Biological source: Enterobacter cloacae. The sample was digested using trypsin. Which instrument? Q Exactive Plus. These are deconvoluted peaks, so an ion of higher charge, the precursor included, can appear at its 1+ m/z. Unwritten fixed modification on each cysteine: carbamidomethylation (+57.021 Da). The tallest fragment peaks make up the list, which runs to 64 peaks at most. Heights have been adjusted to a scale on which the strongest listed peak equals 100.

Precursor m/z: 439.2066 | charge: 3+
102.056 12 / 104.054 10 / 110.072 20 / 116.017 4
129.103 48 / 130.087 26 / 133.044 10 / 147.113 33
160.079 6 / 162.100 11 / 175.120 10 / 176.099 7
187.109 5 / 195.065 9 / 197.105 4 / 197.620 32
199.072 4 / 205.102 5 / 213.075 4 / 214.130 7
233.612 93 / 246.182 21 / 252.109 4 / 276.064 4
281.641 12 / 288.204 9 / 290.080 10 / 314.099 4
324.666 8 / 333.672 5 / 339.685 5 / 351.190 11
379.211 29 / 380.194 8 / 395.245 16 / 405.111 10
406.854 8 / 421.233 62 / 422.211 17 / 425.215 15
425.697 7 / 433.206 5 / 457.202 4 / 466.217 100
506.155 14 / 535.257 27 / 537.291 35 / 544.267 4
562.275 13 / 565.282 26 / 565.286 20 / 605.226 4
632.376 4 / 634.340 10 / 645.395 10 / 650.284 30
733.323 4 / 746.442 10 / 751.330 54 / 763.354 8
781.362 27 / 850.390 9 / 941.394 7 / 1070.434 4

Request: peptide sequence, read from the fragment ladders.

The precursor appears at m/z 439.2066 with charge 3+; its neutral mass is 1314.598 Da.

y ladder, read from the C-terminal end, beginning with water plus a proton (19.018):
y1 147.113: +128.095 = K
y2 246.182: +99.069 = V
y4 535.257: +289.075 = a gap that may be C(+57.02) + E (this step gives no order)
y5 650.284: +115.027 = D
y6 751.330: +101.046 = T
Delta (MH+ - last y): 564.28 = a gap of unknown composition

The b ions, taken from the N-terminus, build up from a proton (1.007):
b2 214.130: +213.123 = a gap that may be G + R, or N + V (this step gives no order)
b3 351.190: +137.060 = H
b4 466.217: +115.027 = D
b5 565.286: +99.069 = V
b7 781.362: +216.076 = a gap that may be D + T, or E + S (this step gives no order)
b8 941.394: +160.032 = C(+57.02)
b9 1070.434: +129.040 = E
Going from the last b ion to the whole peptide (MH+ minus water): 227.16 = a gap that may be K + V (this step gives no order)

That gives <213.123>HDVTDCEVK; these steps do not settle the rest.

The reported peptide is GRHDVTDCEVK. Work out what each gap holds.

The gap of 213.123 is GR, calculated 213.123.
Calculated mass 1314.599 Da; observed 1314.598 Da.

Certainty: high
Labelled peaks: 466.22 b4, 233.61 b4(2+), 751.33 y6, 129.10 y1-H2O, 537.29 a5, 147.11 y1, 650.28 y5, 535.26 y4, 781.36 b7, 130.09 y1-NH3, 246.18 y2, 110.07 imm. H, 565.29 b5, 506.16 internal TDCE, 102.06 imm. E, 351.19 b3, 290.08 internal CE, 133.04 imm. C(cam), 405.11 internal DCE, 324.67 b6-H2O(2+), 763.35 b7-H2O, 176.10 b3(2+), 214.13 b2, 941.39 b8, 433.21 prec-H2O(3+), 333.67 b6(2+), 197.11 b2-NH3, 1070.43 b9, 276.06 internal DC, 733.32 y6-H2O